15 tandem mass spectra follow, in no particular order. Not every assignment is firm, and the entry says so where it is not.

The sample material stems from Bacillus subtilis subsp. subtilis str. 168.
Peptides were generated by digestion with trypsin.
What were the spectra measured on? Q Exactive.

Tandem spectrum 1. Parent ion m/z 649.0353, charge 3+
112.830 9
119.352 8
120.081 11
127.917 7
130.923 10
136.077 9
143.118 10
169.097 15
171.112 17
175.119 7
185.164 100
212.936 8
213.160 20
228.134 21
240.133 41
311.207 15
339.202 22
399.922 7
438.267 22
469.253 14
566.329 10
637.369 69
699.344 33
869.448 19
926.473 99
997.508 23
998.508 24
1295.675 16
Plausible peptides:
1. VIPAAVVGAAVAGGLTEFFR [0.90]
Ion assignments:
mz,ion
175.119,y1 +R
469.253,y3 +FF
699.344,y5 +TE
869.448,y7 +GL
926.473,y8 +G
997.508,y9 +A
1295.675,y13
213.160,b2 +VI
185.164,a2
143.118,internal AV-CO
169.097,internal PA
171.112,internal AV
228.134,internal VGA
240.133,internal PAA
339.202,internal PAAV
438.267,internal PAAVV
120.081,immonium F
998.508,y9 M+1

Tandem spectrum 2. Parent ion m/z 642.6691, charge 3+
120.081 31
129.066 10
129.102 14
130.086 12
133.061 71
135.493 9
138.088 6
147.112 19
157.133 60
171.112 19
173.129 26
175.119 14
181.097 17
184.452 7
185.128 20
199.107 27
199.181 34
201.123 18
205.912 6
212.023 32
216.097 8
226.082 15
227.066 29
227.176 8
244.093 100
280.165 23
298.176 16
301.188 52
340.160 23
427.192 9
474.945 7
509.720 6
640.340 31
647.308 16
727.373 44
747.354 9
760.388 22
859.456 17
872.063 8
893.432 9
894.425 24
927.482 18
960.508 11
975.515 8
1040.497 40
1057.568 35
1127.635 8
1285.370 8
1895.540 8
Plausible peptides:
1. AIENGQSVSLSISPNQPGK [0.90]
Ion assignments:
mz,ion
147.112,y1 +K
301.188,y3 +PG
640.340,y6 +PNQ
727.373,y7 +S
927.482,y9 +SI
185.128,b2 +AI
129.102,y1-H2O
130.086,y1-NH3
157.133,a2
280.165,internal ISP-H2O
298.176,internal ISP
340.160,internal PNQ
427.192,internal SPNQ

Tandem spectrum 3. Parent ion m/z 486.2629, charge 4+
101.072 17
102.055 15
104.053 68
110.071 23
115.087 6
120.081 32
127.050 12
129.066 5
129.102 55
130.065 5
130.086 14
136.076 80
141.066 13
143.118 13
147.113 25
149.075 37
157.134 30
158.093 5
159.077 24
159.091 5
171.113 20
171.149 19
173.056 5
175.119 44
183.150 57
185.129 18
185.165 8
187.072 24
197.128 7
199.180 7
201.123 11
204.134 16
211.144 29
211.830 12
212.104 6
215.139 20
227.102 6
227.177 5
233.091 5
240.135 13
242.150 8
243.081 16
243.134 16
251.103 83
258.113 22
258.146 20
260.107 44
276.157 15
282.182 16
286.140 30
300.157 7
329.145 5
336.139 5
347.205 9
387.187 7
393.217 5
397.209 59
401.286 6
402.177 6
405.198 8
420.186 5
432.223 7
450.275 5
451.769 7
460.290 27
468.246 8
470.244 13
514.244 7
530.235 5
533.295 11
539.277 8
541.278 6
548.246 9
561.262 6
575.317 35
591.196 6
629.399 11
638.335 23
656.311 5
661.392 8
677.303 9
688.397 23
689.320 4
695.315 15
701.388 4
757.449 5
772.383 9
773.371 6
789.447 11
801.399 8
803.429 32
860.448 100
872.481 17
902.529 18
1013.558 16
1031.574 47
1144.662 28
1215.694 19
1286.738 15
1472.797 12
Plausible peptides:
1. MQPLADAAIELQKKEEK [0.99]
Ion assignments:
mz,ion
147.113,y1 +K
276.157,y2 +E
405.198,y3 +E
533.295,y4 +K
661.392,y5 +K
789.447,y6 +Q
902.529,y7 +L
451.769,y7(2+)
1031.574,y8 +E
1144.662,y9 +I
1215.694,y10 +A
1286.738,y11 +A
701.388,y12(2+) +D
1472.797,y13 +A
260.107,b2 +MQ
470.244,b4 +PL
541.278,b5 +A
656.311,b6 +D
129.102,y1-H2O
130.086,y1-NH3
258.146,y2-H2O
387.187,y3-H2O
1013.558,y8-H2O
243.081,b2-NH3
282.182,internal PLA
300.157,internal LAD
329.145,internal ADAA
397.209,internal PLAD
468.246,internal PLADA
101.072,immonium Q
102.055,immonium E
104.053,immonium M

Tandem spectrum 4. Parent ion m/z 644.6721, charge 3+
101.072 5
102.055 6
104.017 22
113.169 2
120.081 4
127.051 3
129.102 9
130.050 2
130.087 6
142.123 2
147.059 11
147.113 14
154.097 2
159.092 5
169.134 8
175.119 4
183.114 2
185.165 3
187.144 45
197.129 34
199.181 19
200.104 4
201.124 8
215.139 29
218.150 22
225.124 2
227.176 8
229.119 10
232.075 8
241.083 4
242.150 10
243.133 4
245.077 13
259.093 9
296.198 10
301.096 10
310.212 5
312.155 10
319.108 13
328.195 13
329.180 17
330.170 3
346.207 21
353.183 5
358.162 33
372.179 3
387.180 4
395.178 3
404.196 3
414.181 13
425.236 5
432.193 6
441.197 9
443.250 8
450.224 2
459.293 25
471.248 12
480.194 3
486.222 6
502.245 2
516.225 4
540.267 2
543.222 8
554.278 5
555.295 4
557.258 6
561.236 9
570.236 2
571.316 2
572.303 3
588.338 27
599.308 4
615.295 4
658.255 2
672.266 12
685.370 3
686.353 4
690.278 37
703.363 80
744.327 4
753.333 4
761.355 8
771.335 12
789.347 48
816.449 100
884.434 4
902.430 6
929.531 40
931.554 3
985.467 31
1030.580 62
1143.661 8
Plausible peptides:
1. C[+71.0371]GSIEEVITLIDELQAK [0.90]
Ion assignments:
mz,ion
147.113,y1 +K
218.150,y2 +A
346.207,y3 +Q
459.293,y4 +L
588.338,y5 +E
703.363,y6 +D
816.449,y7 +I
929.531,y8 +L
1030.580,y9 +T
1143.661,y10 +I
232.075,b2 +C[+71.0371]G
319.108,b3 +S
432.193,b4 +I
561.236,b5 +E
690.278,b6 +E
789.347,b7 +V
902.430,b8 +I
129.102,y1-H2O
130.087,y1-NH3
201.124,y2-NH3
329.180,y3-NH3
301.096,b3-H2O
414.181,b4-H2O
543.222,b5-H2O
672.266,b6-H2O
771.335,b7-H2O
985.467,b9-H2O
147.059,a1
404.196,a4
761.355,a7
187.144,internal IT-CO
197.129,internal IT-H2O
199.181,internal LI-CO
200.104,internal QA
215.139,internal IT
225.124,internal IE-H2O
227.176,internal LI
229.119,internal EV
241.083,internal EE-H2O
242.150,internal LQ
243.133,internal IE
245.077,internal DE
259.093,internal EE
358.162,internal EEV
372.179,internal IEE
443.250,internal EVIT
471.248,internal IEEV
486.222,internal DELQ
101.072,immonium Q
102.055,immonium E

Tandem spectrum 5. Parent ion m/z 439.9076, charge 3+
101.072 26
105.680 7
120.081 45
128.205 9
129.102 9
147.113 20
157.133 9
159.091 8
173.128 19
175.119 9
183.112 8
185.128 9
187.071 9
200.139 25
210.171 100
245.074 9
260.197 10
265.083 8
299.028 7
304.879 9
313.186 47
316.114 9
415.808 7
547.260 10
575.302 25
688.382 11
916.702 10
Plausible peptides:
1. LAQMVSLADEIK [0.99]
Ion assignments:
mz,ion
147.113,y1 +K
260.197,y2 +I
575.302,y5 +ADE
688.382,y6 +L
185.128,b2 +LA
313.186,b3 +Q
129.102,y1-H2O
157.133,a2
316.114,internal ADE
101.072,immonium Q

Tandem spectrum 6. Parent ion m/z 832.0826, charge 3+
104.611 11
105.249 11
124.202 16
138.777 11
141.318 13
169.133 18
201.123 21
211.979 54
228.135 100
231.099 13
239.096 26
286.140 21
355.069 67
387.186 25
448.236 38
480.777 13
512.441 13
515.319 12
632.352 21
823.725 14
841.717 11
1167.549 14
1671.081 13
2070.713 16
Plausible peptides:
1. LNIPVISAGM[Oxidation]DTVTESAM[Oxidation]AIAMAR [0.60]
Ion assignments:
mz,ion
448.236,y4
632.352,y6 +AI
1167.549,y11
228.135,b2 +LN

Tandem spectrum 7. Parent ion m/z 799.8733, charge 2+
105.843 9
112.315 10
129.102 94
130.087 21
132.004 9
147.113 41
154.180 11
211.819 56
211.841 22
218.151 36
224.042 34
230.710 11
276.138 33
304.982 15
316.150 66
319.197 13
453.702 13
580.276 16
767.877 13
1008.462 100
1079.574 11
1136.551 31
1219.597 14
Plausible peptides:
1. SDIM[+15.9949]KGEEISC[+71.0371]TAK [0.90]
Ion assignments:
mz,ion
147.113,y1 +K
218.151,y2 +A
319.197,y3 +T
580.276,y5 +SC[+71.0371]
1008.462,y9
1136.551,y10 +K
316.150,b3 +SDI
453.702,b8(2+)
129.102,y1-H2O
130.087,y1-NH3
1219.597,y11-CH4SO
767.877,parent-CH4SO(2+)
276.138,internal M[+15.9949]K

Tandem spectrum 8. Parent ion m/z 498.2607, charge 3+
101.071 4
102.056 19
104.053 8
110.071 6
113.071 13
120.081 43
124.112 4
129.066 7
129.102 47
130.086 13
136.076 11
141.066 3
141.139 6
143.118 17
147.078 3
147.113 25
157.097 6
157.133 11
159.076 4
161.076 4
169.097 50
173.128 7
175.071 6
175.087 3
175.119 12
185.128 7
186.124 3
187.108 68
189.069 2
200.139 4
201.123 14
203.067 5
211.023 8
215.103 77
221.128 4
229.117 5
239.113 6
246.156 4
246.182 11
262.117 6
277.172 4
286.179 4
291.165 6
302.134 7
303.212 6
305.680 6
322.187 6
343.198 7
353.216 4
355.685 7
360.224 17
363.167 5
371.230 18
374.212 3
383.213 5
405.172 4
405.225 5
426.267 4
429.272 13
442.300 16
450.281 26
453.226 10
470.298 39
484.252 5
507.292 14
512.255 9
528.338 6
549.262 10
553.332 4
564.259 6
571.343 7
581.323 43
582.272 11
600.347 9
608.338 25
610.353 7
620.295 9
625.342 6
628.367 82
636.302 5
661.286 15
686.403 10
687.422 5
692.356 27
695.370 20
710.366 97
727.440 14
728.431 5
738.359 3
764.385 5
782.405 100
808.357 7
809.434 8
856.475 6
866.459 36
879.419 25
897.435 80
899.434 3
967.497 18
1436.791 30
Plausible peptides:
1. ALTHLC[+71.0371]SALEHAR [0.90]
Ion assignments:
mz,ion
175.119,y1 +R
246.156,y2 +A
383.213,y3 +H
512.255,y4 +E
625.342,y5 +L
185.128,b2 +AL
286.179,b3 +T
710.366,b6 +HLC[+71.0371]
355.685,b6(2+)
405.225,b4-H2O
692.356,b6-H2O
157.133,a2
102.056,immonium E
110.071,immonium H

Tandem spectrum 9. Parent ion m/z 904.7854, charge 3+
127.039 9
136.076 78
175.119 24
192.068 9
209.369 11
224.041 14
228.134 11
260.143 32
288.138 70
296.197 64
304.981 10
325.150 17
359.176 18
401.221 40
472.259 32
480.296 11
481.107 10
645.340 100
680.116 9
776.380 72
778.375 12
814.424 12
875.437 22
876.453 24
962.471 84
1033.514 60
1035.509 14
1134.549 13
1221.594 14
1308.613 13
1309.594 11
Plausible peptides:
1. LC[+71.0371]IAPTGSISYVQSSTASVMPIMER [0.90]
Ion assignments:
mz,ion
175.119,y1 +R
645.340,y5
776.380,y6 +M
875.437,y7 +V
962.471,y8 +S
1033.514,y9 +A
1134.549,y10 +T
1221.594,y11 +S
1308.613,y12 +S
288.138,b2 +LC[+71.0371]
401.221,b3 +I
472.259,b4 +A
814.424,b8
260.143,a2
228.134,internal VQ
359.176,internal C[+71.0371]IA
136.076,immonium Y

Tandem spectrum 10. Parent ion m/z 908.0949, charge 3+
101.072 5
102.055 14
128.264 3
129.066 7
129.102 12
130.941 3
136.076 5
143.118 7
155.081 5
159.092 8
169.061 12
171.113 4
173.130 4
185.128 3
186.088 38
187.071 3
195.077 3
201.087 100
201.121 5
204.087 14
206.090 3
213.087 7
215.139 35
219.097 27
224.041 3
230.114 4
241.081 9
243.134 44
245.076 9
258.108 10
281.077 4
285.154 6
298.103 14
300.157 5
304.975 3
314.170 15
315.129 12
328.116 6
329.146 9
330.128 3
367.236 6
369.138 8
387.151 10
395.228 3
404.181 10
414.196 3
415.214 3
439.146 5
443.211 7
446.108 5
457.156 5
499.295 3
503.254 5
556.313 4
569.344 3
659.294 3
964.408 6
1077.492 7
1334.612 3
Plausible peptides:
1. LEAEGYDWIKQELGIEDETVGQEA [0.90]
Ion assignments:
mz,ion
219.097,y2 +EA
404.181,y4 +GQ
503.254,y5 +V
243.134,b2 +LE
314.170,b3 +A
443.211,b4 +E
964.408,b8
1077.492,b9 +I
201.087,y2-H2O
329.146,y3-H2O
330.128,y3-NH3
387.151,y4-NH3
215.139,a2
143.118,internal LG-CO
169.061,internal EG-H2O
171.113,internal LG
186.088,internal GQ
187.071,internal EG
230.114,internal QE-CO
245.076,internal ED
258.108,internal QE
285.154,internal VGQ
300.157,internal ELG
315.129,internal GQE
414.196,internal VGQE
101.072,immonium Q
102.055,immonium E
136.076,immonium Y
159.092,immonium W

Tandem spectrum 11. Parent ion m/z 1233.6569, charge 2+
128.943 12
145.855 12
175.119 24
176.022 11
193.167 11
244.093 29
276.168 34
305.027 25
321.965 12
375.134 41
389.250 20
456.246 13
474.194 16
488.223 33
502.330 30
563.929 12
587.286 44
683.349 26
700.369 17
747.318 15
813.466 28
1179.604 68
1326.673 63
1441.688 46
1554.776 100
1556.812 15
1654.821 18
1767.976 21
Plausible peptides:
1. LVNEMILVLDFGSQYNQLITR [0.99]
Ion assignments:
mz,ion
175.119,y1 +R
276.168,y2 +T
389.250,y3 +I
502.330,y4 +L
1179.604,y10
1326.673,y11 +F
1441.688,y12 +D
1554.776,y13 +L
456.246,b4
587.286,b5 +M
700.369,b6 +I
813.466,b7 +L
683.349,b6-NH3
244.093,internal NE
375.134,internal NEM

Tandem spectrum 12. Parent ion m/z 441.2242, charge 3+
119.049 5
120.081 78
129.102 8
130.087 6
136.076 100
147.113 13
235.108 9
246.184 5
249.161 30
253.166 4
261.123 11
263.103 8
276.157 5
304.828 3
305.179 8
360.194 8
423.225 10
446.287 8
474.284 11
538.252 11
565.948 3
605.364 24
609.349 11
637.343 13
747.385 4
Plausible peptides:
1. LRGFYFDFEK [0.99]
Ion assignments:
mz,ion
147.113,y1 +K
276.157,y2 +E
423.225,y3 +F
538.252,y4 +D
474.284,b4
637.343,b5 +Y
129.102,y1-H2O
130.087,y1-NH3
253.166,b2-NH3
446.287,a4
609.349,a5
235.108,internal FD-CO
263.103,internal FD
120.081,immonium F
136.076,immonium Y

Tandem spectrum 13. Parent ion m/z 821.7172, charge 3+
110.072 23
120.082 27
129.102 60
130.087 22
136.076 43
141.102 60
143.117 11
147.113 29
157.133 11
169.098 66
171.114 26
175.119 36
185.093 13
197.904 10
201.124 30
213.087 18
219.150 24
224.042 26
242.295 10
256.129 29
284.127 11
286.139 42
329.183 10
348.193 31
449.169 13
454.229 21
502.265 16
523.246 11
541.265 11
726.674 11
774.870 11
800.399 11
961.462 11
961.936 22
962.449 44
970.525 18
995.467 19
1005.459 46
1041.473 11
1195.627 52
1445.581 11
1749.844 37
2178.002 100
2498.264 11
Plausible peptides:
1. IGDPASC[+71.0371]SLTAAC[+71.0371]EELGWRGER [0.90]
Ion assignments:
mz,ion
175.119,y1 +R
774.870,y13(2+)
961.936,y16(2+) +C[+71.0371]SL
1005.459,y17(2+) +S
2178.002,y19 +PA
726.674,y19(3+)
171.114,b2 +IG
286.139,b3 +D
454.229,b5 +PA
541.265,b6 +S
523.246,b6-H2O
143.117,a2
256.129,internal PAS

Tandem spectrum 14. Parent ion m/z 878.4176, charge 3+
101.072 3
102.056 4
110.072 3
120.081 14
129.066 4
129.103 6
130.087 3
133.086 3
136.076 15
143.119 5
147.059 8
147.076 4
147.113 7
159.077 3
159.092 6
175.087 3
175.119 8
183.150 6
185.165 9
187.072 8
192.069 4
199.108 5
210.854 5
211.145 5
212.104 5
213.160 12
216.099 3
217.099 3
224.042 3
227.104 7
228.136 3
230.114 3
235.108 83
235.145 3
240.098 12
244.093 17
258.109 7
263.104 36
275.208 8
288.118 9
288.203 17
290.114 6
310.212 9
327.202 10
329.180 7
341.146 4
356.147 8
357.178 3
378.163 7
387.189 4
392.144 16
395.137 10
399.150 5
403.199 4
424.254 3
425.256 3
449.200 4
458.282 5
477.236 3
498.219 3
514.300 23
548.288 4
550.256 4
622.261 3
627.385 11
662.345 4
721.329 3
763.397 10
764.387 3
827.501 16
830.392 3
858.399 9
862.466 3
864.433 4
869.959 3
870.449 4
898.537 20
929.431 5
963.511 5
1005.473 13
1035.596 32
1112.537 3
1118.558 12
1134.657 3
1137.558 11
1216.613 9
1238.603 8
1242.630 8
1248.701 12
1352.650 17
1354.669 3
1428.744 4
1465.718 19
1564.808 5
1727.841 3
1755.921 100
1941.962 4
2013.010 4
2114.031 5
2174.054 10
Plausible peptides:
1. DFEQTADVYVINTC[+71.0371]TVTNTGDKK [0.90]
Ion assignments:
mz,ion
147.113,y1 +K
275.208,y2 +K
662.345,y6
763.397,y7 +T
862.466,y8 +V
963.511,y9 +T
1137.558,y10 +C[+71.0371]
1238.603,y11 +T
1352.650,y12 +N
1465.718,y13 +I
1564.808,y14 +V
1727.841,y15 +Y
864.433,y15(2+)
1941.962,y17 +DV
2013.010,y18 +A
2114.031,y19 +T
263.104,b2 +DF
392.144,b3 +E
129.103,y1-H2O
130.087,y1-NH3
1112.537,y20-H2O(2+)
235.108,a2
288.118,internal TAD
327.202,internal VIN
329.180,internal INT
387.189,internal TADV
449.200,internal ADVY
477.236,internal DVYV
101.072,immonium Q
102.056,immonium E
120.081,immonium F
136.076,immonium Y

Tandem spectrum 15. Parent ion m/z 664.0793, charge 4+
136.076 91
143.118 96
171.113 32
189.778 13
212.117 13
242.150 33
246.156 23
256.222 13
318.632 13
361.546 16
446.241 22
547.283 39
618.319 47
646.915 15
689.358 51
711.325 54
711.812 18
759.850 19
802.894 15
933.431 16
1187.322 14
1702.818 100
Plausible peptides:
1. QVIGM[Oxidation]ITDRDMKQASPSIFEENK [0.30]
2. QVIGMITDRDM[Oxidation]KQASPSIFEENK [0.25]
Same sequence; the site is what is uncertain.
Ion assignments for the leading candidate:
mz,ion
689.358,y12(2+)